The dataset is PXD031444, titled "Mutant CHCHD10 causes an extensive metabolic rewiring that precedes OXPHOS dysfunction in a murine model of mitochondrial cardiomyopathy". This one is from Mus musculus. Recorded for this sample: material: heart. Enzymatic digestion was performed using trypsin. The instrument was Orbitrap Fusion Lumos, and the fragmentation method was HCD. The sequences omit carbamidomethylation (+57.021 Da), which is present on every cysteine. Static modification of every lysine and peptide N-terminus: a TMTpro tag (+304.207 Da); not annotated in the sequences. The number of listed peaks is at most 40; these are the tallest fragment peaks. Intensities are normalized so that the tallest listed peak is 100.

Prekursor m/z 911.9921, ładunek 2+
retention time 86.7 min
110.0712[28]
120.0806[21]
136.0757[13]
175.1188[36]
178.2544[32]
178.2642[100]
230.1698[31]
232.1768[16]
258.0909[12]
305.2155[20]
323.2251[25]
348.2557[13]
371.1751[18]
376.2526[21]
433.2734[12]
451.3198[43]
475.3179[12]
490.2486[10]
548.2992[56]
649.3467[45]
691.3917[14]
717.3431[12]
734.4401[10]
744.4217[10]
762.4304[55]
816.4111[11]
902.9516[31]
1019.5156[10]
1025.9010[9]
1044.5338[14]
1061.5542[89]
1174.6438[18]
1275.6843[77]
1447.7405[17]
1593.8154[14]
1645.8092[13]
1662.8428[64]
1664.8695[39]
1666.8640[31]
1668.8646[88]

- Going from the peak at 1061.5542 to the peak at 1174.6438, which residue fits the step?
  The peaks are 113.0896 apart, matching leucine or isoleucine (L/I) with residue mass 113.0841.

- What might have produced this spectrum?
  AGDTIPCIFQAVAR, high, 99%

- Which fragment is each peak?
  - 1061.5542: y9
- 1275.6843: y11
- 548.2992: b3
- 762.4304: b5
- 649.3467: b4
- 175.1188: y1
- 120.0806: immonium F
- 376.2526: b1
- 305.2155: tag ion
- 1174.6438: y10
- 371.1751: int. IPC
- 1447.7405: y13
- 691.3917: y6
- 1044.5338: y9-NH3
- 348.2557: a1
- 717.3431: int. PCIFQA
- 258.0909: int. PC
- 433.2734: b2
- 1019.5156: b7
- 744.4217: b5-H2O
- 734.4401: a5

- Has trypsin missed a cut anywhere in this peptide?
  There are none.

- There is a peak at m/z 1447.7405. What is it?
  The ion at m/z 1447.7405 is y13, corresponding to the last 13 residues (GDTIPCIFQAVAR), charge 1+.

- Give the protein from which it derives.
  Long-chain fatty acid transport protein 1 (Slc27a1, Q60714), residues 74 to 87.